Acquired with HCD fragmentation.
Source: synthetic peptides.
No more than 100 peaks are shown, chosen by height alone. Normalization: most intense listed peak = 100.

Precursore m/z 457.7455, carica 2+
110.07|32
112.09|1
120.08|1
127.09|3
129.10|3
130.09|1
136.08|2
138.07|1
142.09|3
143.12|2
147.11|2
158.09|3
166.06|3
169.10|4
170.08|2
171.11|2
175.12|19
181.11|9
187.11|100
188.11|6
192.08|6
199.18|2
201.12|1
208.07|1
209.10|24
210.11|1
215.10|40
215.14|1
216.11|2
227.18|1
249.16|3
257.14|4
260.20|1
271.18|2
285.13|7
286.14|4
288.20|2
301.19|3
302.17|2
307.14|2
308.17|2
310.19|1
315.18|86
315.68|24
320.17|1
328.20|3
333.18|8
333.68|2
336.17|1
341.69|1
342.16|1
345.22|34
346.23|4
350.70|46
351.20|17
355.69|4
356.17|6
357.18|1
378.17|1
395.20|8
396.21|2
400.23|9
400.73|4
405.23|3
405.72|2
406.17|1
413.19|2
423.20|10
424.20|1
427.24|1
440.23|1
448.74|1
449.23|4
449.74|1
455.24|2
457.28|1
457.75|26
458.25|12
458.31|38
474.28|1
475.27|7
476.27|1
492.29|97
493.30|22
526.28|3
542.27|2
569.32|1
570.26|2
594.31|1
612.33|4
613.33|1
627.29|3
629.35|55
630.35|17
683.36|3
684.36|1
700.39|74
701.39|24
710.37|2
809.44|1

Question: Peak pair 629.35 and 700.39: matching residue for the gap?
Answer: Measured gap 71.04 versus residue mass 71.04: a match to alanine (A).

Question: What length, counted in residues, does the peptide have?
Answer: Residues: 8.

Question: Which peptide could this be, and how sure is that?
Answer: DVAHFGIR 0.99

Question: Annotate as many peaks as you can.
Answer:
- y1 +R, 175.12
- y2 +I, 288.20
- y3 +G, 345.22
- y4 +F, 492.29
- y5 +H, 629.35
- y5(2+), 315.18
- y6 +A, 700.39
- y6(2+), 350.70
- y7(2+) +V, 400.23
- b2 +DV, 215.10
- b4 +AH, 423.20
- b6 +FG, 627.29
- y1-NH3, 158.09
- y2-NH3, 271.18
- y3-NH3, 328.20
- y4-H2O, 474.28
- y4-NH3, 475.27
- y5-NH3, 612.33
- y6-NH3, 683.36
- a2, 187.11
- a4, 395.20
- parent-H2O(2+), 448.74
- parent-NH3(2+), 449.23
- parent(2+), 457.75
- internal VA-CO, 143.12
- internal VA, 171.11
- internal AH-CO, 181.11
- internal AH, 209.10
- internal HF-CO, 257.14
- internal HF, 285.13
- internal VAH, 308.17
- internal HFG, 342.16
- internal AHF, 356.17
- internal AHFG, 413.19
- internal VAHF, 455.24
- imm(H), 110.07
- imm(R-NH3), 112.09
- imm(F), 120.08
- a2 M+1, 188.11
- internal AH M+1, 210.11
- b2 M+1, 216.11
- y5(2+) M+1, 315.68
- y3 M+1, 346.23
- y6(2+) M+1, 351.20
- internal AHF M+1, 357.18
- a4 M+1, 396.21
- y7(2+) M+1, 400.73
- b4 M+1, 424.20
- parent-NH3(2+) M+1, 449.74
- parent(2+) M+1, 458.25
- y4-NH3 M+1, 476.27
- y4 M+1, 493.30
- y5-NH3 M+1, 613.33
- y5 M+1, 630.35
- y6-NH3 M+1, 684.36
- y6 M+1, 701.39

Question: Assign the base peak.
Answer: The peak at m/z 187.11 is a2: the first 2 residues (DV), charge 1+, minus CO.